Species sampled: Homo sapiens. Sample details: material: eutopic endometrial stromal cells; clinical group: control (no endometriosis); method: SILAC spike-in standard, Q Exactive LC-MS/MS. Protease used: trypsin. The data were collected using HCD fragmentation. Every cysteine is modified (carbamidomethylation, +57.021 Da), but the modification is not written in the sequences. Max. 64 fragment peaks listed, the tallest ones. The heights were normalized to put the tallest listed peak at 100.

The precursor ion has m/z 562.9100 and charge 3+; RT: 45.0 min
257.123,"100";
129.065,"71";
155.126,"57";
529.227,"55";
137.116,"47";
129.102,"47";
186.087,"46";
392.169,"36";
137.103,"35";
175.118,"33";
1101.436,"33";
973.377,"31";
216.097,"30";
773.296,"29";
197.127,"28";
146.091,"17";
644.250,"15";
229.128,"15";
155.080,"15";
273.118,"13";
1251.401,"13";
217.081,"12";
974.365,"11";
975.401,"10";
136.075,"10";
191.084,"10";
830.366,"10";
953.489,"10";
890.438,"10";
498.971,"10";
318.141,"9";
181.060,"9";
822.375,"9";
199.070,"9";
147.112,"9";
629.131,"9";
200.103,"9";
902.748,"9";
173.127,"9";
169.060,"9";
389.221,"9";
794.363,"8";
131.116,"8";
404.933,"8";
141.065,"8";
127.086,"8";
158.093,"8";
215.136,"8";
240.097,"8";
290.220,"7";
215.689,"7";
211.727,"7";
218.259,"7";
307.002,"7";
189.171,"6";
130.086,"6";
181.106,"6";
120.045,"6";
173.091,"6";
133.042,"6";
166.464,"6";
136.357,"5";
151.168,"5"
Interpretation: AGQLSQ[Deamidated]GAAEEDHGCR
Probability: 85%
Next best: AGQLSQGAAEEDHGCR as its M+1 isotope - 10%
Either deamidation, or the instrument picked a heavier isotope.
Chemical formula: C65H103N23O28S
Theoretical neutral mass: 1685.7064 Da
Precursor error: +1.1 ppm
Explained intensity: 40%
Cleavages seen: 9 of 15
Source protein: C-type mannose receptor 2 (MRC2, Q9UBG0)
Position in protein: 507-522
Protein's organism: Homo sapiens
Observed mass: 1685.708 Da
Residues the ladder does not order: A1-G2, L4-Q6, G7-A8, A9-E10, G14-C15
What each peak is (best match): 129.065 [b2+] | 133.042 [imm(C(cam))] | 158.093 [y1-NH3+] | 175.118 [y1+] | 200.103 [GAA internal] | 229.128 [a3+] | 240.097 [b3-NH3+] | 257.123 [b3+] | 392.169 [y3+] | 529.227 [y4+] | 644.250 [y5+] | 773.296 [y6+] | 973.377 [y8+] | 1101.436 [y10+]